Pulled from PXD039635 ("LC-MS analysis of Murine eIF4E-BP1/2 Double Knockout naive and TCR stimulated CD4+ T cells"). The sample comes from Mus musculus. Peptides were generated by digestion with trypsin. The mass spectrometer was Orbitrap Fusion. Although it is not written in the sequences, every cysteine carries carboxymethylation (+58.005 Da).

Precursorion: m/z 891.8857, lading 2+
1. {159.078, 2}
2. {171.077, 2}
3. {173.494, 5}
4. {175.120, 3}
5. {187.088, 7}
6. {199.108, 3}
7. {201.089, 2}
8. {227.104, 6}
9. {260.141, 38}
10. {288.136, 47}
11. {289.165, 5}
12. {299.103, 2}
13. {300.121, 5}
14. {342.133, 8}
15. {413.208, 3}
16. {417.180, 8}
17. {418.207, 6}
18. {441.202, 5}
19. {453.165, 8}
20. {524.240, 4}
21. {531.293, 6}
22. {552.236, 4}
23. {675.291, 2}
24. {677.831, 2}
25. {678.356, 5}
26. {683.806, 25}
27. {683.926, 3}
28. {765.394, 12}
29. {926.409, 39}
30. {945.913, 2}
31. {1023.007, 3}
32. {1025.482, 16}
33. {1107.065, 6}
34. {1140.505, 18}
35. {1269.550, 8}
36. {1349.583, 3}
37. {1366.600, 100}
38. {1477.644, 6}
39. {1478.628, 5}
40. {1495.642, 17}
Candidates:
1. TWEPEDVCSFLENR 99%
Mods: only the fixed ones
Elemental formula: C77H111N19O28S
Precursor error: +0.1 ppm
Intensity explained: 87%
Cleavages seen: 12 of 13
Protein match: Deoxynucleoside triphosphate triphosphohydrolase SAMHD1 (Samhd1, Q60710)
Location: 76-89
Taxon: Mus musculus
Measured neutral mass: 1781.757 Da
Order not shown by the fragments: T1-W2
Ion assignments: y1 (175.120) | int EP-CO (199.108) | int EP (227.104) | a2 (260.141) | b2 (288.136) | y2 (289.165) | int PED (342.133) | b3 (417.180) | y3 (418.207) | int PEDV (441.202) | y4 (531.293) | y11-NH3++ (675.291) | y5 (678.356) | y11++ (683.806) | y6 (765.394) | y7 (926.409) | y8 (1025.482) | y9 (1140.505) | y10 (1269.550) | y11-NH3 (1349.583) | y11 (1366.600) | y12-H2O (1477.644) | y12-NH3 (1478.628) | y12 (1495.642)